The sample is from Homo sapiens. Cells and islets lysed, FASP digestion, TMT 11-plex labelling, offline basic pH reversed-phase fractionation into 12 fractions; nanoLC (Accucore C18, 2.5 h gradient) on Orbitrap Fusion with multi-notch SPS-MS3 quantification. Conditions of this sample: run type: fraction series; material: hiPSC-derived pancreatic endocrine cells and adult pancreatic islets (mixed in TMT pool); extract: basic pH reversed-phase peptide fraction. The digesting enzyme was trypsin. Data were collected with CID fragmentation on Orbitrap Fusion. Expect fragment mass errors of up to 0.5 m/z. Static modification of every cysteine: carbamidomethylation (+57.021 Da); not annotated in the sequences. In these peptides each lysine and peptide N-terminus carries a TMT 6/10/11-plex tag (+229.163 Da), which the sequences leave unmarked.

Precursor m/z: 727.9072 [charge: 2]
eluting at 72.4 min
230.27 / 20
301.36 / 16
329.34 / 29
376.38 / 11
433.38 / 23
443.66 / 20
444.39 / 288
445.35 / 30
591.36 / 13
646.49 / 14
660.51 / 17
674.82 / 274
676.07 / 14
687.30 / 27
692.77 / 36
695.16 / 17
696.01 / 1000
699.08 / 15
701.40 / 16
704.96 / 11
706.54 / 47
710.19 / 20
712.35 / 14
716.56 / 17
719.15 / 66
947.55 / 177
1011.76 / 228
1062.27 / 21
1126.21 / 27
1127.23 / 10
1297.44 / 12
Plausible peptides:
- VN[Deamidated]FAM[Oxidation]NVGK, very strong, 99%
Calculated monoisotopic mass: 1453.8005 Da | Mass error: -0.4 ppm | Intensity explained: 27% | Cleavages seen: 4 of 8 | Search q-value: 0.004 | Protein: Pyruvate kinase PKM (PKM, P14618) | Position in protein: 490-498 | Species: Homo sapiens | Measured neutral mass: 1453.800 Da | Residues the ladder does not order: F3-V7
Marked peaks:
230.27 / 20 [?]
301.36 / 16 [a1]
329.34 / 29 [b1]
376.38 / 11 [y1]
433.38 / 23 [y2]
443.66 / 20 [?]
444.39 / 288 [b2]
445.35 / 30 [b2 isotope]
591.36 / 13 [?]
646.49 / 14 [?]
660.51 / 17 [?]
674.82 / 274 [?]
676.07 / 14 [?]
687.30 / 27 [?]
692.77 / 36 [?]
695.16 / 17 [?]
696.01 / 1000 [?]
699.08 / 15 [?]
701.40 / 16 [?]
704.96 / 11 [?]
706.54 / 47 [?]
710.19 / 20 [?]
712.35 / 14 [?]
716.56 / 17 [?]
719.15 / 66 [parent-H2O^2+]
947.55 / 177 [?]
1011.76 / 228 [y7]
1062.27 / 21 [?]
1126.21 / 27 [?]
1127.23 / 10 [?]
1297.44 / 12 [?]